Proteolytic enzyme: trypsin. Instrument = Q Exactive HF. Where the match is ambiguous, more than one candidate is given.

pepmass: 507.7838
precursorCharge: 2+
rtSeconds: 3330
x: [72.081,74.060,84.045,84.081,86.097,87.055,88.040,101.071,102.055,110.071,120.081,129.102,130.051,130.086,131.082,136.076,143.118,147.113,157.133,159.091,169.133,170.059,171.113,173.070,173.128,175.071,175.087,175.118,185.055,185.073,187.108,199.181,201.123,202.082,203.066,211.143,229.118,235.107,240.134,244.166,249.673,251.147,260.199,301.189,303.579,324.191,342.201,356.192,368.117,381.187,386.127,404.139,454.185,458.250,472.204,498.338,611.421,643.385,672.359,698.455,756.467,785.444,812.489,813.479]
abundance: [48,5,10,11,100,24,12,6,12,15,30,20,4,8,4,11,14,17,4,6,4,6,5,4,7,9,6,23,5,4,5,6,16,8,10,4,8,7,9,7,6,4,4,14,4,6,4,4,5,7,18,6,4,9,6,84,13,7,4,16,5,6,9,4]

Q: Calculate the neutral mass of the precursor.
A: The value is 1013.553 Da, the product of (m/z − 1.00728) and 2.

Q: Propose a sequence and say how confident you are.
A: DSNSLPLLR (0.99)

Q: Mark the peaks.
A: Imm-L/I (86.097) | Imm-N (87.055) | a1 (88.040) | internal-SL-CO (173.128) | a2 (175.071) | y1 (175.118) | b2-H2O (185.055) | internal-SL (201.123) | internal-SN (202.082) | b2 (203.066) | internal-LP (211.143) | y4^2 (249.673) | b4-H2O (386.127) | b4 (404.139) | y4 (498.338) | y5 (611.421) | y6 (698.455) | y7 (812.489)

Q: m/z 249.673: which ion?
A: m/z 249.673 corresponds to y4^2, i.e. the last 4 residues (PLLR), charge 2+.